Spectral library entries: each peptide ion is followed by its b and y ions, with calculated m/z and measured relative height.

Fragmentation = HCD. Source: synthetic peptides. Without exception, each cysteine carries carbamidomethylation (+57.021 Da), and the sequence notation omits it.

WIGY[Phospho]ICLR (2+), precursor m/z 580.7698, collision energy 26
Peak: 175.119 / 3 = y(1)
Peak: 300.171 / 12 = b(2)
Peak: 357.192 / 2 = b(3)
Peak: 448.234 / 2 = y(3)
Peak: 487.730 / 2 = y(7)^2
Peak: 561.318 / 6 = y(4)
Peak: 804.347 / 7 = y(5)
Peak: 861.369 / 100 = y(6)
Peak: 974.453 / 15 = y(7)

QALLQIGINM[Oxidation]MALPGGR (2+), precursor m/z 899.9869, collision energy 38
Peak: 175.119 / 28 = y(1)
Peak: 200.103 / 34 = b(2)
Peak: 289.162 / 3 = y(3)
Peak: 313.187 / 68 = b(3)
Peak: 386.215 / 100 = y(4)
Peak: 426.271 / 13 = b(4)
Peak: 499.299 / 20 = y(5)
Peak: 554.330 / 3 = b(5)
Peak: 570.336 / 8 = y(6)
Peak: 701.376 / 11 = y(7)
Peak: 962.455 / 9 = y(9)
Peak: 1132.560 / 14 = y(11)
Peak: 1245.644 / 12 = y(12)

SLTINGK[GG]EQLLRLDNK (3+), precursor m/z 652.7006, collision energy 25
Peak: 147.113 / 4 = y(1)
Peak: 201.123 / 24 = b(2)
Peak: 261.156 / 18 = y(2)
Peak: 302.171 / 14 = b(3)
Peak: 376.183 / 1 = y(3)
Peak: 415.255 / 1 = b(4)
Peak: 489.267 / 3 = y(4)
Peak: 500.301 / 2 = y(8)^2
Peak: 564.822 / 2 = y(9)^2
Peak: 586.320 / 28 = b(6)
Peak: 645.368 / 2 = y(5)
Peak: 685.891 / 3 = y(10)^2
Peak: 714.402 / 25 = y(11)^2
Peak: 771.423 / 76 = y(12)^2
Peak: 827.965 / 38 = y(13)^2
Peak: 828.457 / 34 = b(7)
Peak: 848.473 / 11 = b(14)^2
Peak: 878.489 / 100 = y(14)^2

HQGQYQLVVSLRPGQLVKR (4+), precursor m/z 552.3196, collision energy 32
Peak: 175.119 / 8 = y(1)
Peak: 266.125 / 3 = b(2)
Peak: 307.638 / 4 = b(5)^2
Peak: 371.667 / 8 = b(6)^2
Peak: 418.266 / 3 = y(11)^3
Peak: 428.209 / 5 = b(7)^2
Peak: 451.205 / 24 = b(4)
Peak: 477.304 / 1 = y(8)^2
Peak: 533.846 / 6 = y(9)^2
Peak: 577.362 / 42 = y(10)^2
Peak: 614.268 / 13 = b(5)
Peak: 626.896 / 100 = y(11)^2
Peak: 676.430 / 54 = y(12)^2
Peak: 732.972 / 35 = y(13)^2
Peak: 742.327 / 23 = b(6)
Peak: 797.002 / 4 = y(14)^2
Peak: 797.499 / 7 = y(7)
Peak: 855.411 / 14 = b(7)
Peak: 954.479 / 3 = b(8)

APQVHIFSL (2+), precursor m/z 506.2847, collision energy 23
Peak: 132.102 / 25 = y(1)
Peak: 169.097 / 11 = b(2)
Peak: 219.134 / 78 = y(2)
Peak: 297.156 / 3 = b(3)
Peak: 323.687 / 5 = b(6)^2
Peak: 366.202 / 14 = y(3)
Peak: 396.224 / 9 = b(4)
Peak: 397.221 / 16 = b(7)^2
Peak: 422.240 / 6 = y(7)^2
Peak: 440.737 / 24 = b(8)^2
Peak: 470.766 / 100 = y(8)^2
Peak: 479.286 / 4 = y(4)
Peak: 533.283 / 16 = b(5)
Peak: 616.345 / 11 = y(5)
Peak: 646.367 / 28 = b(6)
Peak: 715.414 / 11 = y(6)
Peak: 793.436 / 58 = b(7)
Peak: 843.472 / 25 = y(7)
Peak: 880.468 / 24 = b(8)
Peak: 940.525 / 6 = y(8)

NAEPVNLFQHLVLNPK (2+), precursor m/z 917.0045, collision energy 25
Peak: 186.087 / 22 = b(2)
Peak: 244.166 / 27 = y(2)
Peak: 315.130 / 23 = b(3)
Peak: 358.208 / 14 = y(3)
Peak: 412.183 / 2 = b(4)
Peak: 471.293 / 10 = y(4)
Peak: 511.251 / 3 = b(5)
Peak: 570.361 / 6 = y(5)
Peak: 625.294 / 2 = b(6)
Peak: 661.883 / 5 = y(11)^2
Peak: 683.445 / 4 = y(6)
Peak: 738.378 / 8 = b(7)
Peak: 759.943 / 100 = y(13)^2
Peak: 795.425 / 1 = b(14)^2
Peak: 820.504 / 8 = y(7)
Peak: 824.464 / 13 = y(14)^2
Peak: 859.983 / 4 = y(15)^2
Peak: 885.446 / 2 = b(8)
Peak: 948.562 / 6 = y(8)
Peak: 1095.631 / 14 = y(9)
Peak: 1150.564 / 2 = b(10)
Peak: 1208.715 / 4 = y(10)
Peak: 1263.648 / 3 = b(11)
Peak: 1322.758 / 9 = y(11)
Peak: 1362.716 / 4 = b(12)
Peak: 1421.826 / 1 = y(12)
Peak: 1475.801 / 5 = b(13)
Peak: 1518.879 / 23 = y(13)
Peak: 1589.844 / 9 = b(14)

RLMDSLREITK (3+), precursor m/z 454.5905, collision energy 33
Peak: 147.113 / 36 = y(1)
Peak: 201.120 / 3 = b(3)^2
Peak: 248.160 / 13 = y(2)
Peak: 270.192 / 8 = b(2)
Peak: 361.245 / 2 = y(3)
Peak: 401.233 / 7 = b(3)
Peak: 423.756 / 20 = y(7)^2
Peak: 436.742 / 18 = b(7)^2
Peak: 490.287 / 2 = y(4)
Peak: 501.263 / 100 = b(8)^2
Peak: 516.260 / 48 = b(4)
Peak: 546.790 / 2 = y(9)^2
Peak: 557.805 / 36 = b(9)^2
Peak: 603.292 / 12 = b(5)
Peak: 608.329 / 37 = b(10)^2
Peak: 646.388 / 3 = y(5)
Peak: 716.376 / 5 = b(6)
Peak: 961.531 / 2 = y(8)
Peak: 1092.572 / 2 = y(9)

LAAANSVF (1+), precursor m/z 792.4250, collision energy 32
Peak: 166.086 / 6 = y(1)
Peak: 185.128 / 51 = b(2)
Peak: 256.166 / 100 = b(3)
Peak: 265.155 / 14 = y(2)
Peak: 327.203 / 30 = b(4)
Peak: 441.246 / 21 = b(5)
Peak: 466.230 / 6 = y(4)
Peak: 528.278 / 25 = b(6)
Peak: 627.346 / 6 = b(7)